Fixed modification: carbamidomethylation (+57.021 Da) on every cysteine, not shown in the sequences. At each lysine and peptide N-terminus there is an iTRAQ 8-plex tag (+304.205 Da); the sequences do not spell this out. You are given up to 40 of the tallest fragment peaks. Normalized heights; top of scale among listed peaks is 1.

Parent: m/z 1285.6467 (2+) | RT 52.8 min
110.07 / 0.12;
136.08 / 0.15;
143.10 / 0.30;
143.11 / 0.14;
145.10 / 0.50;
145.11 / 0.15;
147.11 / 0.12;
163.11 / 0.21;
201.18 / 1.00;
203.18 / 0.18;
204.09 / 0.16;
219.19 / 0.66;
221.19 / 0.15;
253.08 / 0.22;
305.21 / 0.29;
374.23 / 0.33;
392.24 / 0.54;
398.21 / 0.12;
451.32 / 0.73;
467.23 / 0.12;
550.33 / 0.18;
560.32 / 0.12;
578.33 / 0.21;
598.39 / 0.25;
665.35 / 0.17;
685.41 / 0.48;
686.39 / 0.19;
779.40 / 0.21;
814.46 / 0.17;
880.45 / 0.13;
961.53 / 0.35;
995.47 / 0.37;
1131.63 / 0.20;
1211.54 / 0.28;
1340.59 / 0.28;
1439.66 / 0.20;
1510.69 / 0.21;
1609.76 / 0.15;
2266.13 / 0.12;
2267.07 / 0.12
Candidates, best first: {"SWSNTDTDEVAVFESFK": "high"}
Theoretical neutral mass: 2569.2798 Da
Mass error: -0.4 ppm
Explained intensity: 49%
Bonds covered: 15 of 16
Residues the ladder does not order: T7-D8
Peak assignments:
- b1+, 392.24
- y1+, 451.32
- a2+, 550.33
- b2-H2O+, 560.32
- b2+, 578.33
- y2+, 598.39
- b3+, 665.35
- y3+, 685.41
- b4+, 779.40
- y4+, 814.46
- b5+, 880.45
- y5+, 961.53
- b6+, 995.47
- y7+, 1131.63
- b8+, 1211.54
- b9+, 1340.59
- b10+, 1439.66
- b11+, 1510.69
- b12+, 1609.76

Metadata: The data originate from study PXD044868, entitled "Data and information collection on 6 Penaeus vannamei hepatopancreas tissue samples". Sample: Penaeus vannamei. Experimental condition: material: hepatopancreas; treatment: white spot syndrome virus infection; time: 12 h post infection. Proteins were proteolysed with trypsin. Spectrometer: Q Exactive HF.